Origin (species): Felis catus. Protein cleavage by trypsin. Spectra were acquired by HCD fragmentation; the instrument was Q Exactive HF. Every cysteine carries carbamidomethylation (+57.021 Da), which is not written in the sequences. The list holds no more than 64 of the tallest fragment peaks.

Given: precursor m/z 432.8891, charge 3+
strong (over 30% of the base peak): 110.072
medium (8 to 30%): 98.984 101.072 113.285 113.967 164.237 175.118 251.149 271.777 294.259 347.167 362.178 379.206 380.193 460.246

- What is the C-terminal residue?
  Arginine, R.

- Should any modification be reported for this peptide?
  No, nothing to report.

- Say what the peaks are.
  175.12 y1 +R, 347.17 y3 +GD, 460.25 y4 +I, 251.15 b2 +HL, 380.19 b3 +E, 362.18 b3-18, 101.07 immonium Q, 110.07 immonium H

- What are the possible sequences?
  HLEISQEIGDR (confident, 99%)

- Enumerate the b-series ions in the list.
  b2 and b3.

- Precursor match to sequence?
  The theoretical value, m/z 432.8896, yields a relative error of -1.2 ppm.

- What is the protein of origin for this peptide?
  G protein signaling modulator 1 (GPSM1, A0ABI8A2R1), residues 442 to 452.